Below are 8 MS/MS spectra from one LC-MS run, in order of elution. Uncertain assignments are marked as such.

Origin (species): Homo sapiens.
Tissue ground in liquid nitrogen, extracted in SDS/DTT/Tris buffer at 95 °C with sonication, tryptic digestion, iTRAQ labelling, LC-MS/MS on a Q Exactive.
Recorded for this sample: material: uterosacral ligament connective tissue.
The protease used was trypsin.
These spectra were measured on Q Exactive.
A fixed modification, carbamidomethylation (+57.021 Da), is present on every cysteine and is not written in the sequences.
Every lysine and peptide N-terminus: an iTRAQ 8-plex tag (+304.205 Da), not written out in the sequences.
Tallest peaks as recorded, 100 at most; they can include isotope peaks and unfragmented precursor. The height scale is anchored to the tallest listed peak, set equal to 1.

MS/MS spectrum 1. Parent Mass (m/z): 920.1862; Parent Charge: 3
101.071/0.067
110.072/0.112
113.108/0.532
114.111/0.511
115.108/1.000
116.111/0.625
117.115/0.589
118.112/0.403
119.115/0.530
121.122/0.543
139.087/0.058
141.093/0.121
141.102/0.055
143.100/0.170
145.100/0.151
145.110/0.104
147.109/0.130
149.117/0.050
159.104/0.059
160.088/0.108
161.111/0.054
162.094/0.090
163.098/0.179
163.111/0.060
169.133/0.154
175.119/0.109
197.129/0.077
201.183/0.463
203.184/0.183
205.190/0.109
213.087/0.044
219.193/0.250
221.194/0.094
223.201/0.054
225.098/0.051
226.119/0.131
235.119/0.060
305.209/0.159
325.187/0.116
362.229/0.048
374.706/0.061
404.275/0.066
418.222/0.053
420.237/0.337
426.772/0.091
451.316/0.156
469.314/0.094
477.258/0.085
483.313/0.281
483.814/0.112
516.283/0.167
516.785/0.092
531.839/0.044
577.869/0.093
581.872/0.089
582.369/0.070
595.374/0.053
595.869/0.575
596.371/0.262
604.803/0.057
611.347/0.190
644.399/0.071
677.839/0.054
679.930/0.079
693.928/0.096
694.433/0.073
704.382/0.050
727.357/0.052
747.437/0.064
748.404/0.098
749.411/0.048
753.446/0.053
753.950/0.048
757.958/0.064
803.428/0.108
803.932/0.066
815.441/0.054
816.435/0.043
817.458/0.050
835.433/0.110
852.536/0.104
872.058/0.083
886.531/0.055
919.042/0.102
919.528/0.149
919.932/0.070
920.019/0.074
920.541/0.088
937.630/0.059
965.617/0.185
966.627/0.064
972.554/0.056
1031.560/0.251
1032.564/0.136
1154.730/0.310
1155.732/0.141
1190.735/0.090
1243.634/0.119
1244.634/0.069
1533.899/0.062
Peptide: DKLPQPVQPDPVSHCK as its M+1 isotope (very strong, 99%)
Peak identities: y1 (451.32), y2 (611.35), y3 (748.40), y3++ (374.71), y4 (835.43), y4++ (418.22), y6 (1031.56), y6++ (516.28), y8 (1243.63), b1 (420.24), b2 (852.54), b2++ (426.77), b3 (965.62), b3++ (483.31), b4++ (531.84), b5 (1190.74), b5++ (595.87), b6++ (644.40), b7++ (693.93), b8++ (757.96), y9-NH3++ (677.84), a3 (937.63), internal-QPV (325.19), Imm-Q (101.07), Imm-H (110.07), tag ion (305.21), reporter ion (113.11), reporter ion (114.11), reporter ion (115.11), reporter ion (116.11), reporter ion (117.12), reporter ion (118.11), reporter ion (119.12), reporter ion (121.12), b3++ isotope (483.81), y6++ isotope (516.79), b5++ isotope (596.37), b7++ isotope (694.43), y3 isotope (749.41), b3 isotope (966.63), y6 isotope (1032.56), y8 isotope (1244.63)

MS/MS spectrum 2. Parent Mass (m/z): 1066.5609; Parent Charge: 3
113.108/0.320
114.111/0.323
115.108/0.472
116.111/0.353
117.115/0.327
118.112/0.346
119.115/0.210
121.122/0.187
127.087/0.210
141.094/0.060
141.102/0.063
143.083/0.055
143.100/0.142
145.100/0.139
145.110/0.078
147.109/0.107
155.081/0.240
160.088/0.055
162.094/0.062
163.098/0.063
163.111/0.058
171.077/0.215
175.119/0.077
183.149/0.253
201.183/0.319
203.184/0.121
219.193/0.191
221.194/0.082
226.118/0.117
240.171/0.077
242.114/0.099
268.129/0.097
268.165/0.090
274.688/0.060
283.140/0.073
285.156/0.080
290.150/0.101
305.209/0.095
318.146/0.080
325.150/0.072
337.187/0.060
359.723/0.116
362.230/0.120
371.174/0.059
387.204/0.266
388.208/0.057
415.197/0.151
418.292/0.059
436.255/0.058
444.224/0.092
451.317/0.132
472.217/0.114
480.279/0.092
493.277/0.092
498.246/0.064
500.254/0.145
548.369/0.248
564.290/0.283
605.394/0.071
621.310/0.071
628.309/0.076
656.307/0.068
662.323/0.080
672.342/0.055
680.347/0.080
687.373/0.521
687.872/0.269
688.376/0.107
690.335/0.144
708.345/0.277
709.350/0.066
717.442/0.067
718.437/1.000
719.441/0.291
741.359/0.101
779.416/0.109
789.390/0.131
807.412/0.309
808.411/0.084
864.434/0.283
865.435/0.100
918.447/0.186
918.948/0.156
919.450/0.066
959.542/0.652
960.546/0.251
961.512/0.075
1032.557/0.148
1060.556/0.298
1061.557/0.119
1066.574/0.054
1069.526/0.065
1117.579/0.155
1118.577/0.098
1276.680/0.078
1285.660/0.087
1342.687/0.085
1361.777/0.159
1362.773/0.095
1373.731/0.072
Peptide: GSDGSVGPVGPAGPIGSAGPP(+15.99)GFP(+15.99)GAP(+15.99)GPK (moderate, 70%)
Peak identities: y1 (451.32), y2 (548.37), y2++ (274.69), y3 (605.39), y4 (718.44), y4++ (359.72), y7 (959.54), y7++ (480.28), y10 (1276.68), y11 (1373.73), y11++ (687.37), b1 (362.23), b3 (564.29), b4 (621.31), b5 (708.35), b6 (807.41), b7 (864.43), b9 (1060.56), b10 (1117.58), b12 (1285.66), b13 (1342.69), b5-H2O (690.34), a5 (680.35), a6 (779.42), a9 (1032.56), internal-GP-CO (127.09), internal-P(+15.99)G-CO (143.08), internal-GP (155.08), internal-P(+15.99)G (171.08), internal-GPA (226.12), internal-P(+15.99)GA (242.11), internal-GPP(+15.99) (268.13), internal-GPI (268.17), internal-GPAG (283.14), internal-P(+15.99)GF (318.15), internal-GPP(+15.99)G (325.15), internal-PP(+15.99)GF (415.20), internal-PAGPI (436.26), internal-PAGPIG (493.28), tag ion (305.21), reporter ion (113.11), reporter ion (114.11), reporter ion (115.11), reporter ion (116.11), reporter ion (117.12), reporter ion (118.11), reporter ion (119.12), reporter ion (121.12), y11++ isotope (687.87), y11++ 2nd isotope (688.38), b5 isotope (709.35), y4 isotope (719.44), b6 isotope (808.41), b7 isotope (865.44), y7 isotope (960.55), b9 isotope (1061.56), b10 isotope (1118.58)

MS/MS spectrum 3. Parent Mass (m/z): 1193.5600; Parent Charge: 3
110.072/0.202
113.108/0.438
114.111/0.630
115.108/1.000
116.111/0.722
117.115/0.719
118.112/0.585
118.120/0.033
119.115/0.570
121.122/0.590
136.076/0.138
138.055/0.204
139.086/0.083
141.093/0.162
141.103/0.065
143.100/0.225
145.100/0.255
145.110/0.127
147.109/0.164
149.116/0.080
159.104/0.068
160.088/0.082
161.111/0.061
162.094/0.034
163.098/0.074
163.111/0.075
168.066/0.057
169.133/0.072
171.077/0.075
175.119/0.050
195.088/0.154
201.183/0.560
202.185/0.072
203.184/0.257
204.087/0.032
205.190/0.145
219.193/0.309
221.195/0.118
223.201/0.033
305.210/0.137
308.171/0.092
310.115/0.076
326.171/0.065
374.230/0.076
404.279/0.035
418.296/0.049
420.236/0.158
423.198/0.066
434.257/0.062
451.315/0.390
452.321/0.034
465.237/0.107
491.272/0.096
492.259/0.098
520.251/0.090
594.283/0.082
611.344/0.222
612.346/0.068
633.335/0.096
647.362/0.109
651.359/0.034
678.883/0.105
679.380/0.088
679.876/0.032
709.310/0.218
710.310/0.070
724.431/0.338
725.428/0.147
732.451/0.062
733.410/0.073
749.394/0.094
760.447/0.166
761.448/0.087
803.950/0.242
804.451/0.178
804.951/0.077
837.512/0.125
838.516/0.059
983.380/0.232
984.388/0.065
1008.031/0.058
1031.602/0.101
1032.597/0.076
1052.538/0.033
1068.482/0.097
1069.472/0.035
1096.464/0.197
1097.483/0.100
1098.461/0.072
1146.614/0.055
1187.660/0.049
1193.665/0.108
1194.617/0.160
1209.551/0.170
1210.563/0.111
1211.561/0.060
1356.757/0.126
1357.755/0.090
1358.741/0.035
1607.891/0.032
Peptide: CEDCGGLLSEGDNQGCYPLDGHILCK as its M+3 isotope (strong, 95%)
Peak identities: y1 (451.32), y2 (611.34), y3 (724.43), y4 (837.51), y6 (1031.60), y7 (1146.61), y9 (1356.76), y9++ (678.88), b1 (465.24), b2 (594.28), b3 (709.31), b6 (983.38), b7 (1096.46), b8 (1209.55), internal-GHI (308.17), internal-DGH (310.12), internal-PLD (326.17), internal-LDGH (423.20), internal-PLDGH (520.25), internal-PLDGHI (633.34), Imm-H (110.07), Imm-Y (136.08), tag ion (305.21), reporter ion (113.11), reporter ion (114.11), reporter ion (115.11), reporter ion (116.11), reporter ion (117.12), reporter ion (118.11), reporter ion (118.12), reporter ion (119.12), reporter ion (121.12), y1 isotope (452.32), y2 isotope (612.35), y9++ isotope (679.38), y9++ 2nd isotope (679.88), b3 isotope (710.31), y4 isotope (838.52), b6 isotope (984.39), y6 isotope (1032.60), b8 isotope (1210.56), b8 2nd isotope (1211.56), y9 isotope (1357.76)

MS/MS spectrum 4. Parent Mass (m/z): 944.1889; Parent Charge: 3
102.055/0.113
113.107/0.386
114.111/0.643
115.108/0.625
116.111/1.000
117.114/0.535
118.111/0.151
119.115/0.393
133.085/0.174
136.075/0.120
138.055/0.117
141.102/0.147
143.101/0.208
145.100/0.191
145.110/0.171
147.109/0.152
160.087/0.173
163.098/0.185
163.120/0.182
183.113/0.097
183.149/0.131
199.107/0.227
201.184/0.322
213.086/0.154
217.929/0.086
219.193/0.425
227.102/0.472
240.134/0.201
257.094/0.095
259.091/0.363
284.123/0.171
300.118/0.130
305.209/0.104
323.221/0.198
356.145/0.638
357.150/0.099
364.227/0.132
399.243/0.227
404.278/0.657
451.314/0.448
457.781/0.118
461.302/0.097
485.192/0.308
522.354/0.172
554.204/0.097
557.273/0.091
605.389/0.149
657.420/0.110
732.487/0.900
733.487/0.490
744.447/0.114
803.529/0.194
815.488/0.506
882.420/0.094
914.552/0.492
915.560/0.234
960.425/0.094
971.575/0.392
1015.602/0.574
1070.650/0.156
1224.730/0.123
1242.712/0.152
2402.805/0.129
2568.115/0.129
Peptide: VGPVSAVGVTAPEEESPDAPLAK as its M+2 isotope (very strong, 99%)
Peak identities: y1 (451.31), y2 (522.35), y4 (732.49), y5 (803.53), y7 (1015.60), b1 (404.28), b2 (461.30), b4 (657.42), b5 (744.45), b6 (815.49), b7 (914.55), b8 (971.58), b9 (1070.65), b11 (1242.71), b11-H2O (1224.73), internal-PE-CO (199.11), internal-PD (213.09), internal-PE (227.10), internal-EE (259.09), internal-PDA (284.12), internal-SPD (300.12), internal-PEE (356.15), Imm-E (102.06), tag ion (305.21), reporter ion (113.11), reporter ion (114.11), reporter ion (115.11), reporter ion (116.11), reporter ion (117.11), reporter ion (118.11), reporter ion (119.12), internal-PEE isotope (357.15), y4 isotope (733.49), b7 isotope (915.56)

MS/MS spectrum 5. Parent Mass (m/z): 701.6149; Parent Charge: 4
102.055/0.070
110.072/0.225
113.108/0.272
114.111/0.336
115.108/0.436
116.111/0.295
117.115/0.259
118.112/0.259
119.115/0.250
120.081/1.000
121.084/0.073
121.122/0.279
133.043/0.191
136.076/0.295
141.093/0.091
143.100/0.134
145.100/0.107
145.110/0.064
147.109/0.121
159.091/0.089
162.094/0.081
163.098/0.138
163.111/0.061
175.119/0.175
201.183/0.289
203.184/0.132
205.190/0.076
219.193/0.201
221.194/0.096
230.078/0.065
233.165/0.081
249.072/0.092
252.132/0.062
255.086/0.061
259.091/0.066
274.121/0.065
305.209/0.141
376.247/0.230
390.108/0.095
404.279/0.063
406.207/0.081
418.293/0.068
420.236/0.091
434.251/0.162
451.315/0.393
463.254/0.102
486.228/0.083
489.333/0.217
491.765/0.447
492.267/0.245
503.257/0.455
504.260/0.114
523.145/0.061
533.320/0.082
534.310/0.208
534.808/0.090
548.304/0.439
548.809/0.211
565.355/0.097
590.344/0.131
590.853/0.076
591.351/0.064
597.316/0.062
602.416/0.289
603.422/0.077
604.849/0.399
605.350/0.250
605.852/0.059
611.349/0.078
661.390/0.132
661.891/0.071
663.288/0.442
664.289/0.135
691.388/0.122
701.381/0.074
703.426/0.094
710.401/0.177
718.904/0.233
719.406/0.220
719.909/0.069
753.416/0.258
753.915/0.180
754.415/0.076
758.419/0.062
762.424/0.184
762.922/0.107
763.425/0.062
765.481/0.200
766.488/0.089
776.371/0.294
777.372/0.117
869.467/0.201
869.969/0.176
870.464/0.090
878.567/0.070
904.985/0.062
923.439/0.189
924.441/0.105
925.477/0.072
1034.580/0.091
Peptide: EVGTPHGIILDSVDAAFICPGSSR as its M+1 isotope (very strong, 99%)
Peak identities: y1 (175.12), y4 (406.21), y5 (503.26), y5++ (252.13), y6 (663.29), y7 (776.37), y8 (923.44), b1 (434.25), b2 (533.32), b3 (590.34), b4 (691.39), b6++ (463.25), b7++ (491.77), b8++ (548.30), b9++ (604.85), b10++ (661.39), b11++ (718.90), b12++ (762.42), b14++ (869.47), b15++ (904.99), y5-NH3 (486.23), b12-H2O++ (753.42), internal-IC (274.12), Imm-E (102.06), Imm-H (110.07), Imm-C(cam) (133.04), tag ion (305.21), reporter ion (113.11), reporter ion (114.11), reporter ion (115.11), reporter ion (116.11), reporter ion (117.12), reporter ion (118.11), reporter ion (119.12), reporter ion (121.12), b7++ isotope (492.27), y5 isotope (504.26), b8++ isotope (548.81), b3 isotope (591.35), b9++ isotope (605.35), b9++ 2nd isotope (605.85), b10++ isotope (661.89), y6 isotope (664.29), b11++ isotope (719.41), b11++ 2nd isotope (719.91), b12-H2O++ isotope (753.92), b12-H2O++ 2nd isotope (754.42), b12++ isotope (762.92), b12++ 2nd isotope (763.43), y7 isotope (777.37), b14++ isotope (869.97), b14++ 2nd isotope (870.46), y8 isotope (924.44)

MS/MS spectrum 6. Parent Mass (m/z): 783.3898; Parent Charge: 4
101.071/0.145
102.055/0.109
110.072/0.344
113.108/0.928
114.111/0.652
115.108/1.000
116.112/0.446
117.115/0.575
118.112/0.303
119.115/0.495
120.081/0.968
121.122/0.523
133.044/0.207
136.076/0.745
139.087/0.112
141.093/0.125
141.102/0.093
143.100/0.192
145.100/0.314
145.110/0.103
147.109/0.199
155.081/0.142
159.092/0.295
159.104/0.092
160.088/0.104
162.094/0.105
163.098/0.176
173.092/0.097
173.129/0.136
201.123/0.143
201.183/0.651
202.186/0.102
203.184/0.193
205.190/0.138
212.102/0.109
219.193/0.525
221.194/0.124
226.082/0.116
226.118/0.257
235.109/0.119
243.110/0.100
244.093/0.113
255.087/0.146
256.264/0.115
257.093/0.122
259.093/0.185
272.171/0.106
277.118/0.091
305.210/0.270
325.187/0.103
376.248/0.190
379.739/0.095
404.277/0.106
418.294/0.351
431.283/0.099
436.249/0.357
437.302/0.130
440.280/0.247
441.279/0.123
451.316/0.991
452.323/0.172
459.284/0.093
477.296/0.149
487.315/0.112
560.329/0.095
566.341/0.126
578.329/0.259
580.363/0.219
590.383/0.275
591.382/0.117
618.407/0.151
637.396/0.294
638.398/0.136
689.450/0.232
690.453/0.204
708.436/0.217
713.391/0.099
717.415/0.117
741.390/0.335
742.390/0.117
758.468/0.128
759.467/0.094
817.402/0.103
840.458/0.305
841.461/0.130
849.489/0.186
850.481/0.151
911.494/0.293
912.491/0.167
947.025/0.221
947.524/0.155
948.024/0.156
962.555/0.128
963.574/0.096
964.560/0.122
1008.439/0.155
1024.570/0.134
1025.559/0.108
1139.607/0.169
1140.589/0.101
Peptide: LCYVALDSEQEMAM(+15.99)AASSSSVEK (weak, 45%); else LCYVALDSEQEM(+15.99)AMAASSSSVEK (weak, 40%)
Peak identities, assuming the first: y1 (451.32), y2 (580.36), b1 (418.29), b2 (578.33), b3 (741.39), b4 (840.46), b5 (911.49), b6 (1024.57), b7 (1139.61), a3 (713.39), Imm-Q (101.07), Imm-E (102.06), Imm-C(cam) (133.04), Imm-Y (136.08), tag ion (305.21), reporter ion (113.11), reporter ion (114.11), reporter ion (115.11), reporter ion (116.11), reporter ion (117.12), reporter ion (118.11), reporter ion (119.12), reporter ion (121.12), y1 isotope (452.32), b3 isotope (742.39), b4 isotope (841.46), b5 isotope (912.49)

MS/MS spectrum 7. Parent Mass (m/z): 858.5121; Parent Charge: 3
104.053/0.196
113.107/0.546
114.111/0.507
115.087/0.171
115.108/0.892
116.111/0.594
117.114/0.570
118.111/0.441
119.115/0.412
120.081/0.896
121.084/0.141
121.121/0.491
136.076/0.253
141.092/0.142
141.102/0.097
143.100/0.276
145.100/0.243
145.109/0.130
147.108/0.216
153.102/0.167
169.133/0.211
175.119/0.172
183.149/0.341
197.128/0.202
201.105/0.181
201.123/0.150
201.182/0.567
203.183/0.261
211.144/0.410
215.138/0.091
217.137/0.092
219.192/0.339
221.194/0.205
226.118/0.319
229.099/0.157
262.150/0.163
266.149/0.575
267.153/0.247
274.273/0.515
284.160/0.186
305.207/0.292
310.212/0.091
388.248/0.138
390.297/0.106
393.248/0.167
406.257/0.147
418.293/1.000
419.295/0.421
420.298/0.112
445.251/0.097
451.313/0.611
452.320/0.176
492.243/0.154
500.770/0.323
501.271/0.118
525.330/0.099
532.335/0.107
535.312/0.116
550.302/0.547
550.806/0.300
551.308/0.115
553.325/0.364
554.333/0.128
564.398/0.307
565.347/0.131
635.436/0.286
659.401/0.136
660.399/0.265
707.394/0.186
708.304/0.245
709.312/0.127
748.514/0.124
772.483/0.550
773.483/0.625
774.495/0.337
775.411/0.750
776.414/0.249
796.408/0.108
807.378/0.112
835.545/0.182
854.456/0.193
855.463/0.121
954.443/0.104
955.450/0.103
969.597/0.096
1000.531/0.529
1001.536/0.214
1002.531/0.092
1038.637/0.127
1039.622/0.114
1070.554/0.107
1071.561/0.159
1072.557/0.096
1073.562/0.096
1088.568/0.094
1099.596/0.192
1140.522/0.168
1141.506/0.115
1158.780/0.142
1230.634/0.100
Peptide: INQDPQVMLAPLISIALK as its M+1 isotope (very strong, 99%)
Peak identities: y1 (451.31), y2 (564.40), y3 (635.44), y4 (748.51), y5 (835.55), y8 (1158.78), b1 (418.29), b2 (532.34), b3 (660.40), b4 (775.41), b6 (1000.53), b7 (1099.60), b8 (1230.63), b5-H2O (854.46), a1 (390.30), Imm-M (104.05), tag ion (305.21), reporter ion (113.11), reporter ion (114.11), reporter ion (115.11), reporter ion (116.11), reporter ion (117.11), reporter ion (118.11), reporter ion (119.12), reporter ion (121.12), b1 isotope (419.30), b1 2nd isotope (420.30), y1 isotope (452.32), b4 isotope (776.41), b5-H2O isotope (855.46), b6 isotope (1001.54), b6 2nd isotope (1002.53)

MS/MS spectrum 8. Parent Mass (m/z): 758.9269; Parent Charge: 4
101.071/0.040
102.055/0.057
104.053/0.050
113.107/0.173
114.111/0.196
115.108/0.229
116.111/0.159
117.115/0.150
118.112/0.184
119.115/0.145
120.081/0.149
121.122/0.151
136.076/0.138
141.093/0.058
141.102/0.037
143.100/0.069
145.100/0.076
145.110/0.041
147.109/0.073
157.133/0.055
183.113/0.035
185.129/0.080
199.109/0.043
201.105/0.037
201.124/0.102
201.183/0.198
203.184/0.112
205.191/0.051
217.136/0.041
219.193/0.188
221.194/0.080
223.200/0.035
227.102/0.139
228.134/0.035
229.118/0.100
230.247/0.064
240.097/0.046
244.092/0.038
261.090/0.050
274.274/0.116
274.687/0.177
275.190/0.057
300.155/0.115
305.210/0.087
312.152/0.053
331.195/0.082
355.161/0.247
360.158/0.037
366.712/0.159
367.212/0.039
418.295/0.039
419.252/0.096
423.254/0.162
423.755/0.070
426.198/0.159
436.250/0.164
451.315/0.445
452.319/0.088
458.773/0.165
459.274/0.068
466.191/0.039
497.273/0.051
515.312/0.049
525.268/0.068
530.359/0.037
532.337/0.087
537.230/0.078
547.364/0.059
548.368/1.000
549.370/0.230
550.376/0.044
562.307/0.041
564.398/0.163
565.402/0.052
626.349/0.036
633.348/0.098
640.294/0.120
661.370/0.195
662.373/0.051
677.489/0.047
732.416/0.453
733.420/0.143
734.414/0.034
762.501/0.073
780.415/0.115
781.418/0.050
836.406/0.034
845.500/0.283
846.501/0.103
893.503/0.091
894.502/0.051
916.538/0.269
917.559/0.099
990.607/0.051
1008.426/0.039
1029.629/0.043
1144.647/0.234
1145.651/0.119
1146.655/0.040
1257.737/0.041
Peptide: NLEALALDLMEPEQAVDLTLPK as its M+1 isotope (very strong, 98%)
Peak identities: y1 (451.32), y2 (548.37), y2++ (274.69), y4 (762.50), y6 (990.61), b1 (419.25), b2 (532.34), b4 (732.42), b5 (845.50), b6 (916.54), b7 (1029.63), b8 (1144.65), b9 (1257.74), y2-H2O (530.36), b2-NH3 (515.31), internal-ALD (300.16), internal-PEQ (355.16), internal-DLM (360.16), internal-PEQA (426.20), internal-PEQAV (525.27), internal-PEQAVD (640.29), Imm-Q (101.07), Imm-E (102.06), Imm-M (104.05), tag ion (305.21), reporter ion (113.11), reporter ion (114.11), reporter ion (115.11), reporter ion (116.11), reporter ion (117.12), reporter ion (118.11), reporter ion (119.12), reporter ion (121.12), y2++ isotope (275.19), y1 isotope (452.32), y2 isotope (549.37), y2 2nd isotope (550.38), b4 isotope (733.42), b5 isotope (846.50), b8 isotope (1145.65), b8 2nd isotope (1146.66)